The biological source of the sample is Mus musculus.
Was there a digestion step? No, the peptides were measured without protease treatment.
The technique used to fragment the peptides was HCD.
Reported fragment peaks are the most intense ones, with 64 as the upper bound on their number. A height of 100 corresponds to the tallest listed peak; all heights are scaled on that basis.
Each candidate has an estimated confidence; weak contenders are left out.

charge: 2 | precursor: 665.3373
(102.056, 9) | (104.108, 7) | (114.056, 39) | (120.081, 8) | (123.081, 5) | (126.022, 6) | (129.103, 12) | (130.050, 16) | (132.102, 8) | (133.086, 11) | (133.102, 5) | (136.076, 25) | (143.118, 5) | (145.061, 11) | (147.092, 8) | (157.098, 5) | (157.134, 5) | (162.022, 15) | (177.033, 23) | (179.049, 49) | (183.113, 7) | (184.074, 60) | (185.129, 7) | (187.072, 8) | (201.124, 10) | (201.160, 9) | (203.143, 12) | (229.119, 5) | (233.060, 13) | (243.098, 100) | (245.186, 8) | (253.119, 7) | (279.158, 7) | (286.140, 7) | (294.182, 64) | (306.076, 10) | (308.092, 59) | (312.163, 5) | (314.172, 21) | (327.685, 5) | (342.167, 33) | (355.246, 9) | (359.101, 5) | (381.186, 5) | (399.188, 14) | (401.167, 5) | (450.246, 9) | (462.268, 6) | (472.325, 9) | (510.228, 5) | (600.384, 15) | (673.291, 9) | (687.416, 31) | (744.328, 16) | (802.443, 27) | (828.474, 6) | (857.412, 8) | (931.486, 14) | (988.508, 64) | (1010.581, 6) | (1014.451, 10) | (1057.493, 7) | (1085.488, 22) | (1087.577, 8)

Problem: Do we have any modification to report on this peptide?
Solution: Yes, acetylation on the N-terminus.

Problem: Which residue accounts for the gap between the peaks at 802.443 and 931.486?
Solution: Taking the difference yields 129.043, in agreement with glutamate (E), residue mass 129.043.

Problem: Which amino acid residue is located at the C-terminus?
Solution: L/I, that is, leucine or isoleucine.

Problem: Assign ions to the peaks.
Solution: 132.102 y1; 245.186 y2; 472.325 y4; 600.384 y6; 687.416 y7; 802.443 y8; 931.486 y9; 988.508 y10; 1087.577 y11; 114.056 b1; 243.098 b2; 342.167 b3; 399.188 b4; 1014.451 b10; 1085.488 b11; 314.172 a3; 1057.493 a11; 129.103 int. VG-CO; 145.061 int. SG; 157.098 int. VG; 157.134 int. AL-CO; 185.129 int. AL; 187.072 int. GE; 201.124 int. EV-CO; 229.119 int. EV; 286.140 int. EVG; 401.167 int. VGED; 102.056 E immonium

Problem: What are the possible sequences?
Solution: [Acetyl]-AEVGEDSGARALL - 99%

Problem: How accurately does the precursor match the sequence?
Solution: The mass error is +2.1 ppm, as the calculated m/z is 665.3359.

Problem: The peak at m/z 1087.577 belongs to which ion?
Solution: It is y11 at m/z 1087.577: the last 11 residues (VGEDSGARALL), charge 1+.

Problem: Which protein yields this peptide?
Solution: Forkhead box protein K1 (Foxk1, P42128), residues 2 to 14.